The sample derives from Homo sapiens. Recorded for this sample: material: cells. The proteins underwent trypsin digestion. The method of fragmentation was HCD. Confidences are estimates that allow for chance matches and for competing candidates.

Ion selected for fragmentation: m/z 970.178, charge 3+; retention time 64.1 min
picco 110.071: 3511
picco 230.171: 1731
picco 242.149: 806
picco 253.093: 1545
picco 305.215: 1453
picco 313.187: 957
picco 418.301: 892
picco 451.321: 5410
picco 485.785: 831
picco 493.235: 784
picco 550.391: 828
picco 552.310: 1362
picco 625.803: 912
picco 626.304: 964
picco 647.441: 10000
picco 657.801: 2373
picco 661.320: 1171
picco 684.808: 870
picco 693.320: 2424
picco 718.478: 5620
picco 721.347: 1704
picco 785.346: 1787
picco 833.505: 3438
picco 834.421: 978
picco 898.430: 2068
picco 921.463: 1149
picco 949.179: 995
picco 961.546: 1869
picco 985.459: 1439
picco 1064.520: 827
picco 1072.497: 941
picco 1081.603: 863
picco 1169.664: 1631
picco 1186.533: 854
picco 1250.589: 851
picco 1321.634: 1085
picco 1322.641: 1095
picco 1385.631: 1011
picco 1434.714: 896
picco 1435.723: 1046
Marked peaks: {"y3": 647.44, "y4": 718.48, "y1": 451.32, "immonium H": 110.07, "y5": 833.51, "b4": 898.43, "b3": 785.35, "b3-CH4SO": 721.35, "y8": 1169.66, "HD internal": 253.09, "tag ion": 305.22, "b5": 985.46, "b5-CH4SO": 921.46, "b9-CH4SO 13C": 1322.64, "b9-CH4SO": 1321.63, "b10-CH4SO 13C": 1435.72, "b9": 1385.63, "QAI internal": 313.19, "b6": 1072.50, "b10-CH4SO": 1434.71, "y7-NH3": 1081.60, "b7": 1186.53, "b8-CH4SO": 1250.59, "y6++": 485.79, "y2": 550.39, "IQ internal": 242.15}
Possible identities:
1. [TMTpro]-M[Oxidation]W[Dioxidation]DLSSNQAIQIAQHDAPVK[TMTpro] (90%)
Modified residues: a TMTpro tag on the N-terminus, oxidation on M1, dioxidation on W2 and a TMTpro tag on K20
Molecular formula: C114[13C]14H204N30[15N]4O40S
Theoretical neutral mass: 2907.5046 Da
Protein: mRNA export factor RAE1 (RAE1, P78406)
Species: Homo sapiens
Observed mass: 2907.512 Da
Residues the ladder does not order: M1-D3, Q8-A9, I10-I12, A13-Q14